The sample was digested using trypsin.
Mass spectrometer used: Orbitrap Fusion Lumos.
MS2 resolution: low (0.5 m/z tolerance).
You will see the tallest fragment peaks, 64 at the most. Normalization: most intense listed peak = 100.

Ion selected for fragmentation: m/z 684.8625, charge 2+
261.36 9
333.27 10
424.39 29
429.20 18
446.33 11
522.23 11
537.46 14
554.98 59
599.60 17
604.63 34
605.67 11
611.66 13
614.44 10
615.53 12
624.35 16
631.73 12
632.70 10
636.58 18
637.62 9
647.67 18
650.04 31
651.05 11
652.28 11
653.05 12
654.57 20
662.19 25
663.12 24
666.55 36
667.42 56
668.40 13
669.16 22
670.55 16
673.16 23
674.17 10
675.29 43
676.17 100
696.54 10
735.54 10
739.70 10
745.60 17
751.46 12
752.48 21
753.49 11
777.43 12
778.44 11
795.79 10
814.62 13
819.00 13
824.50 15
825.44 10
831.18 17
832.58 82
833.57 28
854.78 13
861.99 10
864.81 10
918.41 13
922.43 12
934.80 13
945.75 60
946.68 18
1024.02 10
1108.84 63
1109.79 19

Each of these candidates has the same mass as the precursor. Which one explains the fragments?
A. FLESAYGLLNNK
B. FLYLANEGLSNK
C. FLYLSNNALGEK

(C)
Matching b and y ions: 5 for A, 9 for B and 13 for C.

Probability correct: 0.99
Marked peaks: [(261.36, "b2"), (333.27, "y3"), (424.39, "b3"), (446.33, "y4"), (537.46, "b4"), (554.98, "y10++"), (611.66, "y11++"), (676.17, "p-H2O++"), (745.60, "y7"), (814.62, "y8-H2O"), (832.58, "y8"), (833.57, "y8 iso1"), (945.75, "y9"), (946.68, "y9 iso1"), (1108.84, "y10"), (1109.79, "y10 iso1")]